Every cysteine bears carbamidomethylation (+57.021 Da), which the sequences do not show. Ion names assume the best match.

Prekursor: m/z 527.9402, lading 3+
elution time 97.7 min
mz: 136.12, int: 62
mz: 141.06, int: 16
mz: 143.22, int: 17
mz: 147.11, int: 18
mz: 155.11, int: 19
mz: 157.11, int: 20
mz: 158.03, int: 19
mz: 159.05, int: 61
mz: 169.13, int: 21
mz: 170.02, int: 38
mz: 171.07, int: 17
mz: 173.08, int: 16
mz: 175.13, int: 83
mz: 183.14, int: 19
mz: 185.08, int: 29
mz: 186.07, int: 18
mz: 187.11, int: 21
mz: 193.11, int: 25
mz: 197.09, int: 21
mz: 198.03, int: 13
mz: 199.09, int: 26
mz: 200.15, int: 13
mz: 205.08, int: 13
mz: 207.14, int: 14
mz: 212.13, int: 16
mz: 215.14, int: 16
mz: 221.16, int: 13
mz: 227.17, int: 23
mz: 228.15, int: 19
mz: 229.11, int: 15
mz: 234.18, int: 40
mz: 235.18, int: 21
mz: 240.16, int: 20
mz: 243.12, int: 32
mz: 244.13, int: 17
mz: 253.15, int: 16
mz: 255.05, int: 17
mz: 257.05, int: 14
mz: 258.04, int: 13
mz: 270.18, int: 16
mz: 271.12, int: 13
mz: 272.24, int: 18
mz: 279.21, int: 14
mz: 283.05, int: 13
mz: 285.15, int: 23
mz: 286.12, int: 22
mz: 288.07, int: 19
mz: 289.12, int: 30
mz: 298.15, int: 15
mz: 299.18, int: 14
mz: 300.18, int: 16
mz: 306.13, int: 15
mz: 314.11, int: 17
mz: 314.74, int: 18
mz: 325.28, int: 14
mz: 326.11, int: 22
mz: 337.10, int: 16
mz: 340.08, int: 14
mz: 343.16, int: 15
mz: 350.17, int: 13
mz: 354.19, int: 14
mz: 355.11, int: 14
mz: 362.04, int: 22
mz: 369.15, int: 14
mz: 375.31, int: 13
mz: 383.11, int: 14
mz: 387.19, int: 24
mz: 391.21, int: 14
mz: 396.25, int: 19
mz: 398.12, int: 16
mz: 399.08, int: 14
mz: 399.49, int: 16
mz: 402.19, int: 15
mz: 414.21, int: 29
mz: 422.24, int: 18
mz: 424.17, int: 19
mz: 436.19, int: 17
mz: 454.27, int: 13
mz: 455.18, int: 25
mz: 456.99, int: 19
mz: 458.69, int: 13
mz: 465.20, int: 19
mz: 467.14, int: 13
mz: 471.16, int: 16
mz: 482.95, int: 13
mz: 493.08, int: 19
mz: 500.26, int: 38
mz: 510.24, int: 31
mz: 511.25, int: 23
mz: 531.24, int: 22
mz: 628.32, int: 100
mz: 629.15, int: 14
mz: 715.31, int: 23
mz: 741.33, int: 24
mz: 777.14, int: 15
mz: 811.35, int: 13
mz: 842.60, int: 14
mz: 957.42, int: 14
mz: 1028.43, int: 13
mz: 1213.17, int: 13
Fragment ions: 136.12 imm(Y), 159.05 imm(W), 175.13 y1, 306.13 a2 or b5(2+), 391.21 b3, 402.19 y3, 531.24 y4, 628.32 y5, 629.15 y5 13C, 741.33 y6, 842.60 y7, 1028.43 y9
Rank 1: WFGYGETLPEKVR (98%)
Monoisotopic mass: 1580.7987 Da
Intensity explained: 21%
Source protein: Na(+)/H(+) antiporter NhaB (nhaB, P0AFA8)
Residues: 265-277
Organism: Escherichia coli
Stretches of unproven order: W1-G3, G5-E6, K11-V12

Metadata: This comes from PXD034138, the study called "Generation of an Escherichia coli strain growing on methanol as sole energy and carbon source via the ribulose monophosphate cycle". Origin (species): Escherichia coli. Conditions of this sample: material: cells. Protein digestion was performed with trypsin. Acquisition was done on Orbitrap Fusion Lumos. Fragments were measured at unit resolution, so match them within 0.5 m/z.